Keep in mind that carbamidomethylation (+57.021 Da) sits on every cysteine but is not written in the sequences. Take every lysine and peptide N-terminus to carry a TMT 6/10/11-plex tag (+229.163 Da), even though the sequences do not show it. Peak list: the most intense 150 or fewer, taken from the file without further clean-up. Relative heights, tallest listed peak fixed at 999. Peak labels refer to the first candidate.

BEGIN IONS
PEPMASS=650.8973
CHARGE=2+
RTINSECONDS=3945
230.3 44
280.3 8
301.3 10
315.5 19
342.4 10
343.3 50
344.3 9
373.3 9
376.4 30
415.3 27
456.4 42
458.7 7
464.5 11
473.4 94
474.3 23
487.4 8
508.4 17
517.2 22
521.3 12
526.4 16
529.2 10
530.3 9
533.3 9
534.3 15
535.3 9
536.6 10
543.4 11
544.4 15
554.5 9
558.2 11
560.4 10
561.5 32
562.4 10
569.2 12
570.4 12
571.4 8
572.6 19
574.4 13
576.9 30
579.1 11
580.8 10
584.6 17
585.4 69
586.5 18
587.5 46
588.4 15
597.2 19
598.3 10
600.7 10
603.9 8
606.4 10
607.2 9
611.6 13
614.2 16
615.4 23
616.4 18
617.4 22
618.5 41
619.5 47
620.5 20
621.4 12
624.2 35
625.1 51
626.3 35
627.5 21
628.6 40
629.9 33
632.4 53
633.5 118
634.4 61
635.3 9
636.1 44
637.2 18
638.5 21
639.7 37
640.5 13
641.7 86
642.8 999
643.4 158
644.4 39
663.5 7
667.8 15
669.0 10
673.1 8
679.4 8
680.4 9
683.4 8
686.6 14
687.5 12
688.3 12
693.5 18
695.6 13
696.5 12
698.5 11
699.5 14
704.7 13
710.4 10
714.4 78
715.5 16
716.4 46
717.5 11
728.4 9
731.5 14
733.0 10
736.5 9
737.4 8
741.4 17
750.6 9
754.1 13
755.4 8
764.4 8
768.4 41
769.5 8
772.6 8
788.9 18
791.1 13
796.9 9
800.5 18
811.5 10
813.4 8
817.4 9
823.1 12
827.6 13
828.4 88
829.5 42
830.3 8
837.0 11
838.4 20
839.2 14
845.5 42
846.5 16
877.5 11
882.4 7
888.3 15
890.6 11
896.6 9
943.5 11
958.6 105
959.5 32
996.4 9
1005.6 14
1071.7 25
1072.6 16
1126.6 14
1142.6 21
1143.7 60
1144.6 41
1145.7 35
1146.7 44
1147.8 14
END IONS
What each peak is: 376.4 -> y1; 473.4 -> y2; 587.5 -> y3; 716.4 -> y4; 845.5 -> y5; 958.6 -> y6; 343.3 -> b1; 456.4 -> b2; 585.4 -> b3; 714.4 -> b4; 828.4 -> b5; 641.7 -> precursor-H2O²⁺; 642.8 -> precursor-NH3²⁺; 474.3 -> y2 isotope; 586.5 -> b3 isotope; 588.4 -> y3 isotope; 715.5 -> b4 isotope; 717.5 -> y4 isotope; 829.5 -> b5 isotope; 846.5 -> y5 isotope; 959.5 -> y6 isotope
Proposed peptides: {"ILEENPK": "98%"}
Mods: only the fixed ones
Formula: C53[13C]8H103N11[15N]2O17
Error: -0.3 ppm
Share of listed intensity explained: 44%
Backbone bonds with an ion: 6 of 6
Taxon: Homo sapiens
Residues whose order the peaks leave open: none

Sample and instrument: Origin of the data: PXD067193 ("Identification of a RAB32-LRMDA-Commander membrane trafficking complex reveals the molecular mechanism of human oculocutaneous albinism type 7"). Organism: Homo sapiens. Proteins were subjected to digestion with trypsin. The spectra were recorded with CID fragmentation. Fragment masses are of low resolution, good to about 0.5 m/z.